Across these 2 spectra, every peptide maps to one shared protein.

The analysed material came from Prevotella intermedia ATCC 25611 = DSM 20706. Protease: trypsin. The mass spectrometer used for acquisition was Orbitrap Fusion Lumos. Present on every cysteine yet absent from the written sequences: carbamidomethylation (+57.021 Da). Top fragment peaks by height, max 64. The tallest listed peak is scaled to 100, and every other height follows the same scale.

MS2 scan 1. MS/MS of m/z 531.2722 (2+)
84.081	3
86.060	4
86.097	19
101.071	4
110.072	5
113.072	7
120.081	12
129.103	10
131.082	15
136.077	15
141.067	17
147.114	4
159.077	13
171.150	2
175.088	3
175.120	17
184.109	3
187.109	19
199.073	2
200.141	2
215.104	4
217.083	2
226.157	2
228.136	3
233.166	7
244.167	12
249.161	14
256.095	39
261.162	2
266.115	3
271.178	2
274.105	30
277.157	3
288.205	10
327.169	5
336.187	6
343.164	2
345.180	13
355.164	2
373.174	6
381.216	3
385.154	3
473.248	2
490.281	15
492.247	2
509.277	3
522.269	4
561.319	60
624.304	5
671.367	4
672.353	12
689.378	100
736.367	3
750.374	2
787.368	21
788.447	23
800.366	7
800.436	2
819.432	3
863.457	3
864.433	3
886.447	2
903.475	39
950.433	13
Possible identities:
- GTDVQAW[Oxidation]IR 90%
What each peak is:
immonium L/I: 86.097
immonium Q: 101.071
a_2: 131.082
b_2-H2O: 141.067
b_2: 159.077
y_1: 175.120
internal-DV-CO: 187.109
internal-TD-H2O: 199.073
internal-VQ-CO: 200.141
internal-DV: 215.104
internal-TD: 217.083
internal-VQ: 228.136
b_3-H2O: 256.095
y_2-NH3: 271.178
b_3: 274.105
y_2: 288.205
internal-DVQ: 343.164
a_4: 345.180
b_4-H2O: 355.164
b_4: 373.174
y_3: 490.281
precursor-H2O++: 522.269
y_4: 561.319
y_5-NH3: 672.353
y_5: 689.378
y_6: 788.447
y_7-NH3: 886.447
y_7: 903.475

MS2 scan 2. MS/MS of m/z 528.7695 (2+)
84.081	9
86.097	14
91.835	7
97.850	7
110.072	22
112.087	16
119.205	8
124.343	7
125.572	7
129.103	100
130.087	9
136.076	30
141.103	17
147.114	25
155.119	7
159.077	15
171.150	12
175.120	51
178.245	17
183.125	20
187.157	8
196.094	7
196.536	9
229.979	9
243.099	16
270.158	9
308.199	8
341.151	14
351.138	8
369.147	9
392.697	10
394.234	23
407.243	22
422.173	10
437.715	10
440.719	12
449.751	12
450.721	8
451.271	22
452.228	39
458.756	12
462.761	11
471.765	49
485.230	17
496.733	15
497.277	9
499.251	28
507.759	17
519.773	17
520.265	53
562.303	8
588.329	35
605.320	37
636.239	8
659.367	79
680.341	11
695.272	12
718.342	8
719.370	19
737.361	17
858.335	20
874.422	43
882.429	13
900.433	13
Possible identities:
- [Delta:H(2)C(2)]-RHGLDNYR 85%
What each peak is:
immonium L/I: 86.097
immonium H: 110.072
immonium R-NH3: 112.087
immonium Y: 136.076
y_1: 175.120
b_1: 183.125
y_7++: 437.715
y_3: 452.228
precursor-H2O++: 519.773
precursor-NH3++: 520.265
b_5: 605.320
y_5: 680.341
b_6: 719.370
y_6: 737.361
y_7: 874.422
b_7: 882.429

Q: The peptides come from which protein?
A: Lysozyme C (LYZ, P00698, Gallus gallus).

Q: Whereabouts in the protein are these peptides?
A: RHGLDNYR (32-39), GTDVQAWIR (135-143).

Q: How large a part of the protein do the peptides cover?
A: Residues covered: 17; residues in the protein: 147; coverage: 12%.